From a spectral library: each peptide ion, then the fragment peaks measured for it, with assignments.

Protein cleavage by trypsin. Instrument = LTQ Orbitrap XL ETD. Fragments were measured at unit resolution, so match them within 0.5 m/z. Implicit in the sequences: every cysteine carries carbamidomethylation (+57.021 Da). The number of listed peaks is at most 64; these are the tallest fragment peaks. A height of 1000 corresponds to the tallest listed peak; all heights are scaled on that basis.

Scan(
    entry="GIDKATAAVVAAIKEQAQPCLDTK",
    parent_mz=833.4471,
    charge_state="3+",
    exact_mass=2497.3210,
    peak_list=[(485.27, 137, "b5"), (486.14, 170), (659.49, 159, "y11^2+"), (710.44, 121), (715.05, 113), (716.18, 120), (728.41, 121, "b8"), (733.28, 977, "y6"), (734.32, 355, "y6 isotope"), (737.11, 125), (738.35, 126), (755.57, 113), (777.05, 218), (786.30, 123), (797.40, 114), (806.76, 321), (844.37, 118, "y7-17"), (883.76, 152, "b18^2+"), (902.55, 114), (907.86, 123), (922.22, 129), (930.84, 219), (932.26, 261), (933.46, 152), (936.63, 531), (939.35, 147), (957.07, 216, "y18^2+"), (958.04, 150), (962.81, 121), (968.93, 469), (974.72, 1000), (977.75, 148), (983.54, 136), (998.55, 145), (1001.04, 144), (1006.75, 123), (1007.74, 521, "y19^2+"), (1008.52, 174), (1011.86, 128), (1012.78, 149), (1016.57, 138), (1034.08, 127), (1035.41, 150), (1039.51, 214), (1041.59, 229), (1042.84, 269), (1043.61, 669), (1044.44, 130), (1045.30, 125), (1049.10, 117), (1049.93, 191), (1060.46, 166, "y9"), (1068.58, 376, "b12 or b21^2+"), (1069.57, 132), (1078.26, 177), (1107.19, 122, "y21^2+"), (1126.32, 263, "b22^2+"), (1127.15, 147), (1164.81, 207, "y22^2+"), (1181.70, 187, "b13"), (1189.55, 237, "y10"), (1190.57, 150, "y10 isotope"), (1317.61, 156, "y11"), (1318.67, 126, "y11 isotope")]
)
Confidence: firm

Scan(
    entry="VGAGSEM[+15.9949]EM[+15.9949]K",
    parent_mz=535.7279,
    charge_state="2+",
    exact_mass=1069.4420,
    peak_list=[(281.02, 1000), (294.18, 73, "y2"), (384.49, 73), (405.32, 93), (406.34, 88), (407.38, 66), (413.39, 98), (414.95, 158), (422.26, 114, "y7^2+"), (423.39, 84), (425.59, 107), (439.58, 67), (448.59, 254), (449.30, 121), (453.08, 82), (454.32, 185), (456.64, 95), (457.82, 554, "y8^2+"), (462.42, 90), (465.42, 82), (469.25, 68), (471.10, 221), (472.14, 170), (473.27, 157), (474.42, 82), (475.35, 67), (476.45, 90), (477.33, 256), (478.41, 67), (480.54, 72), (482.39, 90), (483.38, 92), (485.56, 103), (486.35, 456, "y9^2+"), (487.40, 67), (488.31, 73), (489.29, 95), (490.31, 277), (491.39, 155), (492.48, 110), (493.37, 88), (494.90, 376), (499.08, 160), (500.29, 186), (501.41, 230, "b6"), (503.06, 910), (503.89, 721), (504.99, 174), (506.17, 167), (507.17, 207), (508.36, 248), (509.32, 79), (512.25, 100), (570.22, 145, "y4"), (699.30, 166, "y5"), (779.43, 72), (786.32, 198, "y6"), (809.45, 79), (825.35, 72, "y7-18"), (843.36, 385, "y7"), (844.34, 127, "y7 isotope"), (914.36, 120, "y8"), (971.43, 191, "y9"), (972.38, 88, "y9 isotope")]
)
Confidence: firm

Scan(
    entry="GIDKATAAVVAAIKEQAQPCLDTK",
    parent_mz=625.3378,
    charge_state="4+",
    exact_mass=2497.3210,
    peak_list=[(248.19, 61, "y2"), (367.27, 108, "y6^2+"), (414.21, 120, "b4"), (421.40, 66), (463.89, 539, "b10^2+"), (464.88, 62), (476.23, 58, "y4"), (486.22, 89), (499.39, 370, "b11^2+"), (514.80, 53), (519.43, 63), (523.08, 74), (534.91, 308, "b12^2+"), (535.88, 85), (546.94, 334, "b17^3+"), (552.57, 63), (556.49, 74), (558.19, 85, "y15^3+ or a6"), (565.67, 89), (582.61, 86, "b13-18^2+"), (584.53, 56), (585.45, 110), (587.33, 71), (589.64, 109, "b18^3+"), (591.43, 85, "b13^2+"), (596.75, 54), (641.37, 73), (659.04, 167), (659.99, 68), (674.39, 96), (687.29, 55), (698.46, 118), (701.78, 54), (712.87, 55), (716.05, 524, "y12^2+"), (716.92, 97), (719.96, 68, "b15^2+"), (728.46, 142, "b8"), (729.51, 81, "b8 isotope"), (733.35, 1000, "y6"), (734.40, 303, "y6 isotope"), (735.45, 63), (745.53, 150), (746.49, 58), (751.58, 583, "y13^2+"), (752.42, 262), (759.72, 57), (769.56, 121), (784.19, 283, "b16^2+"), (785.08, 58), (787.14, 768, "y14^2+"), (788.03, 240), (819.73, 185, "b17^2+"), (827.47, 442, "b9"), (828.45, 200, "b9 isotope"), (829.27, 58), (832.59, 93), (836.71, 310, "y15^2+"), (837.51, 66), (840.54, 55), (861.41, 83, "y7"), (883.75, 211, "b18^2+"), (926.61, 57, "b10"), (1036.46, 70)]
)
Confidence: firm